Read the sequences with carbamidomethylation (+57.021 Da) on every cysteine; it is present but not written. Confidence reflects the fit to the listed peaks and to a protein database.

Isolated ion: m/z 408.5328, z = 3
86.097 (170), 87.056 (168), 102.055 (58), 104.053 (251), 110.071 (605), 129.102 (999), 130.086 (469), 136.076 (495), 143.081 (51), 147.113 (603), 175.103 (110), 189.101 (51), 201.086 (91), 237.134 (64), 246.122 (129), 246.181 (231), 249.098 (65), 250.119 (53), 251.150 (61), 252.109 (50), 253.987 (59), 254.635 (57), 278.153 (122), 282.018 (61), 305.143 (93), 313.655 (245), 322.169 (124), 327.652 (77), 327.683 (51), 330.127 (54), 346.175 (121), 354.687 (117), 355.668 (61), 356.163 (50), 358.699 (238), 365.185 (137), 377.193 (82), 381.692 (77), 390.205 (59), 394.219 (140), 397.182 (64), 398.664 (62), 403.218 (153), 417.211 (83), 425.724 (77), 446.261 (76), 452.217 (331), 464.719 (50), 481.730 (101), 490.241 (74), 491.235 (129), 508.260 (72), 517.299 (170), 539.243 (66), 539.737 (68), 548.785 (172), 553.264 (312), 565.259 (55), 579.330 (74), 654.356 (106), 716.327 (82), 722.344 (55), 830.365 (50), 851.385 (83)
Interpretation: KQHNYTSSMK - 0.99
Formula: C51H82N16O17S | Error: +0.1 ppm | Intensity explained: 60% | Protein match: Protein smoothened (smo, P91682) | Position in protein: 773-782 | Taxon: Drosophila melanogaster | Precursor neutral mass: 1222.577 Da
Peak assignments:
ion	m/z
immonium N	87.056
immonium M	104.053
immonium H	110.071
y1-H2O	129.102
y1-NH3	130.086
immonium Y	136.076
y1	147.113
b3-NH3 2+	189.101
b4-NH3 2+	246.122
internal-HN	252.109
b4 2+	254.635
y2	278.153
b5-NH3 2+	327.652
y3	365.185
b3-NH3	377.193
b3	394.219
y4	452.217
b8-H2O 2+	464.719
b4-NH3	491.235
b4	508.260
b9 2+	539.243
y9-NH3 2+	539.737
y5	553.264
y6	716.327
y7	830.365

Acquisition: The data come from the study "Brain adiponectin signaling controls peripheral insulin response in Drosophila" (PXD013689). Sample: Drosophila melanogaster. Experimental condition: material: whole larvae lysate; extract: anti-Myc immunoprecipitation. The peptides result from digestion with trypsin. Instrument of acquisition: Q Exactive.